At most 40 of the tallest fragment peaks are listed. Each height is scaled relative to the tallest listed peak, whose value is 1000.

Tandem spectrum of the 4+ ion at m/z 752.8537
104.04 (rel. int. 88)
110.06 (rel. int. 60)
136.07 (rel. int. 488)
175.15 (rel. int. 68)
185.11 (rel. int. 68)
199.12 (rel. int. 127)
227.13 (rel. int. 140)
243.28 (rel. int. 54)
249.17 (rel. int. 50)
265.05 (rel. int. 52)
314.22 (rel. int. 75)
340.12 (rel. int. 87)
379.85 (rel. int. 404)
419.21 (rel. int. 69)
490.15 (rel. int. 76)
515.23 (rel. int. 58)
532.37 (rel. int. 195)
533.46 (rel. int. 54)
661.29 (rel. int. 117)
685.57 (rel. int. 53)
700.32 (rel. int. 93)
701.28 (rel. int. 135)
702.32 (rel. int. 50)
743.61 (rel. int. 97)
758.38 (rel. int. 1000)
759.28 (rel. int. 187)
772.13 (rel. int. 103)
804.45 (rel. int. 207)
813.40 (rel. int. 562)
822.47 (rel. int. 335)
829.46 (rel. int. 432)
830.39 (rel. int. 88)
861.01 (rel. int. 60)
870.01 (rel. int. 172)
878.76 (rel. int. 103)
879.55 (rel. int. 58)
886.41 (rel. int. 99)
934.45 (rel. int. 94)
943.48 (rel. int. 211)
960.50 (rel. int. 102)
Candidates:
- ESIHDGTVTHTFC[Carbamidomethyl]GTIEYMAPEILMR [90%]
Modified residues: carbamidomethylation on C13; Precursor mass error: -0.7 ppm; Bond coverage: 11 of 25; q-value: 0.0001; Neutral mass: 3007.386 Da; Order not fixed by the main ion series: E1-C13, E17-Y18, L24-M25
Ions assigned: 758.38: y6 | 813.40: b15-H2O(2+) | 136.07: immonium Y | 829.46: y7 | 379.85: y6(2+) | 822.47: b15(2+) | 943.48: b17(2+) or y8-NH3 | 532.37: y4 | 759.28: y6 isotope | 870.01: b16-H2O(2+) | 199.12: b2-H2O | 661.29: y5 | 772.13: b14(2+) | 878.76: b16(2+) | 960.50: y8 | 743.61: b13(2+) | 934.45: b17-H2O(2+) | 830.39: y7 isotope | 104.04: immonium M | 419.21: y3 | 175.15: y1 | 110.06: immonium H | 533.46: y4 isotope

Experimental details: Protein cleavage by trypsin. Mass spectrometer: Orbitrap Fusion Lumos. Fragment tolerance: 0.5 m/z.